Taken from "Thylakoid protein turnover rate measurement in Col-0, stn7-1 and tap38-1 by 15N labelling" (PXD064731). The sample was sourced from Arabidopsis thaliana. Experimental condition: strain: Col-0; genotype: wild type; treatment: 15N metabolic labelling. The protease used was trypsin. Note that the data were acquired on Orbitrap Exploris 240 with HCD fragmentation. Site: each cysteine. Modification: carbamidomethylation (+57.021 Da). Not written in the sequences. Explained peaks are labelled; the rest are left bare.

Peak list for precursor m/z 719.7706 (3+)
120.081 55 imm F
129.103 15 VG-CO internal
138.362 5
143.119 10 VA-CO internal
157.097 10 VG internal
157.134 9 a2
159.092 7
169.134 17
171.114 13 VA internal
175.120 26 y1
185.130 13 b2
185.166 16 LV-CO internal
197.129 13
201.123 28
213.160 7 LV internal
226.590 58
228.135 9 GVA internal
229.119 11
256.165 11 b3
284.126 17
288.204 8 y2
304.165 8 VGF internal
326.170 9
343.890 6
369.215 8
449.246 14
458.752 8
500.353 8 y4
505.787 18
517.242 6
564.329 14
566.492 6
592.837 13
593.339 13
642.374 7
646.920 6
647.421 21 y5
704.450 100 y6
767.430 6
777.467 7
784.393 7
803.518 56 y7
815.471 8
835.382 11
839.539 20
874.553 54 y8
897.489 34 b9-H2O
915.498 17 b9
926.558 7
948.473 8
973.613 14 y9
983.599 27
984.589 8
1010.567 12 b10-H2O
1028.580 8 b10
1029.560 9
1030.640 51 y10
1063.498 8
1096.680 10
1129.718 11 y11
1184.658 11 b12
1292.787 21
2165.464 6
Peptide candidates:
1. IAAIM(+15.99)NALTLVGVAVGFVLLR (almost certain)
Modified residues: oxidation on M5 | Monoisotopic mass: 2156.2755 Da | Error: +6.7 ppm | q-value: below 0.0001 | Measured neutral mass: 2156.290 Da | Residues whose order the peaks leave open: I1-A2, I4-T9, V18-L19